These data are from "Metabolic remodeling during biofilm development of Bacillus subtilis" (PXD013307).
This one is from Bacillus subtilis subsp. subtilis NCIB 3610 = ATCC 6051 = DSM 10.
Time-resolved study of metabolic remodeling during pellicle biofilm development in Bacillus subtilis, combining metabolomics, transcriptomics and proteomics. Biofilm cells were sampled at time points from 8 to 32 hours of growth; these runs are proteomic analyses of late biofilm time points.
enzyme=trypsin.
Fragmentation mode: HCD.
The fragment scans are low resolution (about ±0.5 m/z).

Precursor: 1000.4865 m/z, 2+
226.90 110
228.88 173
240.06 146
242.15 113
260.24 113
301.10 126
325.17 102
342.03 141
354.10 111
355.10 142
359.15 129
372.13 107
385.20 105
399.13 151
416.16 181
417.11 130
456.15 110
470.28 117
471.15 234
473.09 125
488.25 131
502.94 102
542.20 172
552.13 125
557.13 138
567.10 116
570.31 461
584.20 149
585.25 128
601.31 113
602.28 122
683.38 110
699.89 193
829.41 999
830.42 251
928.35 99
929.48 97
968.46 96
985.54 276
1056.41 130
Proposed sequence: ANDDGEPSGTAGVPMLEVLK
Chance of being right: 99%
Elemental formula: C84H138N22O32S | Theoretical neutral mass: 1998.9568 Da | Precursor mass error: +0.8 ppm | Intensity explained: 59% | Backbone bonds with an ion: 10 of 19 | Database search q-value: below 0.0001 | Protein match: IMPACT family member YvyE (yvyE, P32437) | Protein positions: 68-87 | Measured neutral mass: 1998.958 Da
Peak annotations: 242.15: y2-18 | 260.24: y2 | 301.10: b3 | 359.15: y3 | 399.13: b4-17 | 416.16: b4 | 456.15: b5-17 | 470.28: y4-18 | 473.09: b5 | 488.25: y4 | 570.31: y11-18^2+ | 584.20: b6-18 | 601.31: y5 | 602.28: b6 | 699.89: y14^2+ | 829.41: y7 | 830.42: y7 M+1 | 968.46: y9-17 | 985.54: y9